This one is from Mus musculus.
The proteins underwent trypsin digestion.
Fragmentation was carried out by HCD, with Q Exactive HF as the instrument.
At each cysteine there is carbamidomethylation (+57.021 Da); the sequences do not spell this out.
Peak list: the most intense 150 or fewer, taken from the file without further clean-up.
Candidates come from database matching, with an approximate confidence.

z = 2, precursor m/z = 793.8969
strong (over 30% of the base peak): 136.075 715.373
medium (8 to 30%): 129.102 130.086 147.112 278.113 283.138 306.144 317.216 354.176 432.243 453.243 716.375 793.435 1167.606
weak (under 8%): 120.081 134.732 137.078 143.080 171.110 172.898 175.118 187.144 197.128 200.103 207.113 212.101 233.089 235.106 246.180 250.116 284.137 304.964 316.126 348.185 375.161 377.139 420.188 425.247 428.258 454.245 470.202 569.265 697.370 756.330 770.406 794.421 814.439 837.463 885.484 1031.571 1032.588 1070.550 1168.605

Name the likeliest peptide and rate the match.
AAYNPGQAVPWN[Deamidated]AVK
Chance of being right: 0.99

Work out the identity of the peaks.
y1-18 at 129.102, y1-17 at 130.086, imm Y at 136.075, imm Y+i at 137.078, b2 at 143.080, y1 at 147.112, int(AV) at 171.110, int(VP) at 197.128, int(QA) at 200.103, int(AY-28) at 207.113, int(NP) at 212.101, int(AY) at 235.106, y2 at 246.180, int(YN-28) at 250.116, int(YN) at 278.113, int(PGQ) at 283.138, int(PW) at 284.137, b3 at 306.144, y3 at 317.216, int(PGQA) at 354.176, b4 at 420.188, y4 at 432.243, int(PGQAV) at 453.243, int(AVPW) at 454.245, int(PWN[Deamidated]A) at 470.202, int(PWN[Deamidated]AV) at 569.265, y6 at 715.373, y6+i at 716.375, b8-17 at 756.330, y7 at 814.439, y8 at 885.484, y10 at 1070.550, y11 at 1167.606, y11+i at 1168.605

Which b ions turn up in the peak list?
b2, b3 and b4.

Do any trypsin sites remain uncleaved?
Count: 0.

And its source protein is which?
Cell cycle and apoptosis regulator protein 2 (Ccar2, Q8VDP4), residues 98 to 112.